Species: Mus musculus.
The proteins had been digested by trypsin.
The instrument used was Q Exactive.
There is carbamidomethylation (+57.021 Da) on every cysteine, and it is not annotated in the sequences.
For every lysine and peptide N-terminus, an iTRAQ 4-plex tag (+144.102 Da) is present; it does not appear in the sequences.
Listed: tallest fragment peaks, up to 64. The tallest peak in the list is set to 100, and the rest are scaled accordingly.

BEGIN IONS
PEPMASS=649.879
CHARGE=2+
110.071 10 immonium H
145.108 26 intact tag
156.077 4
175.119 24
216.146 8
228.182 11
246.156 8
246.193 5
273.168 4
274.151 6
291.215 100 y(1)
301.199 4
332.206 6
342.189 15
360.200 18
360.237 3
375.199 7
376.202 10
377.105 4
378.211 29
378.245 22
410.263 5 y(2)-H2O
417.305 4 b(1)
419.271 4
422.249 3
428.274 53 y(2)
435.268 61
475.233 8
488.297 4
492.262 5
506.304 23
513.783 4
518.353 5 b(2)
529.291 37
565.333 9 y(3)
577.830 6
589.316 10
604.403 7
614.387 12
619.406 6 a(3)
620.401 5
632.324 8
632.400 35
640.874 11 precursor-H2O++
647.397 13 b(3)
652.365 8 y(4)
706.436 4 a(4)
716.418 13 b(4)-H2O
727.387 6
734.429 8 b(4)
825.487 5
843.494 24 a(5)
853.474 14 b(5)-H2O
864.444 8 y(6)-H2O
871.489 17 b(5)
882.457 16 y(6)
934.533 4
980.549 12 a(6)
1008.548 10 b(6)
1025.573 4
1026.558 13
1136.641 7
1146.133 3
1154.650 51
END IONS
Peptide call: KTESHHK
Estimated confidence: 0.99
Also possible: none
Modifications: only the fixed ones
Elemental formula: C48[13C]9H95N16[15N]3O15
Bond coverage: 6 of 6
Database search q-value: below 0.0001
Neutral mass: 1297.743 Da
Order not shown by the fragments: none